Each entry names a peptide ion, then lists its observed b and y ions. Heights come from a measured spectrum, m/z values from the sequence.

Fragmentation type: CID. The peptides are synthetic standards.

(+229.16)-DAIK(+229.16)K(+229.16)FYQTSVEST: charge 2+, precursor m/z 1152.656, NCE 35
mz 345.20 abund 3 = b(1)
mz 416.23 abund 2 = b(2)
mz 529.32 abund 3 = b(3)
mz 777.49 abund 15 = b(7)²⁺
mz 841.52 abund 37 = b(8)²⁺
mz 886.58 abund 7 = b(4)
mz 888.50 abund 2 = y(11)²⁺
mz 892.04 abund 15 = b(9)²⁺
mz 914.41 abund 3 = y(8)
mz 935.56 abund 25 = b(10)²⁺
mz 980.56 abund 30 = y(13)²⁺
mz 985.09 abund 20 = b(11)²⁺
mz 1049.61 abund 100 = b(12)²⁺
mz 1093.13 abund 19 = b(13)²⁺
mz 1243.83 abund 7 = b(5)
mz 1390.90 abund 7 = b(6)
mz 1418.74 abund 6 = y(10)
mz 1553.97 abund 6 = b(7)
mz 1682.02 abund 2 = b(8)
mz 1775.99 abund 3 = y(11)
mz 1960.12 abund 3 = y(13)

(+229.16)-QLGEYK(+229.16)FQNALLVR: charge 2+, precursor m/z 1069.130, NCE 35
mz 358.23 abund 23 = b(1)
mz 387.27 abund 4 = y(3)
mz 471.31 abund 16 = b(2)
mz 500.36 abund 4 = y(4)
mz 528.33 abund 11 = b(3)
mz 571.39 abund 9 = y(5)
mz 657.38 abund 27 = b(4)
mz 659.41 abund 6 = y(9)²⁺
mz 662.89 abund 2 = b(7)²⁺
mz 685.44 abund 10 = y(6)
mz 726.92 abund 10 = b(8)²⁺
mz 740.95 abund 36 = y(10)²⁺
mz 783.94 abund 36 = b(9)²⁺
mz 805.47 abund 17 = y(11)²⁺
mz 813.49 abund 15 = y(7)
mz 819.46 abund 81 = b(10)²⁺
mz 820.44 abund 14 = b(5)
mz 833.98 abund 12 = y(12)²⁺
mz 876.00 abund 100 = b(11)²⁺
mz 890.52 abund 44 = y(13)²⁺
mz 932.54 abund 53 = b(12)²⁺
mz 960.56 abund 38 = y(8)
mz 982.07 abund 44 = b(13)²⁺
mz 1177.70 abund 25 = b(6)
mz 1317.82 abund 24 = y(9)
mz 1324.77 abund 13 = b(7)
mz 1452.83 abund 13 = b(8)
mz 1480.88 abund 34 = y(10)
mz 1566.87 abund 12 = b(9)
mz 1609.93 abund 8 = y(11)
mz 1637.91 abund 10 = b(10)
mz 1666.95 abund 40 = y(12)
mz 1750.99 abund 11 = b(11)
mz 1780.03 abund 27 = y(13)
mz 1864.07 abund 11 = b(12)
mz 1963.14 abund 24 = b(13)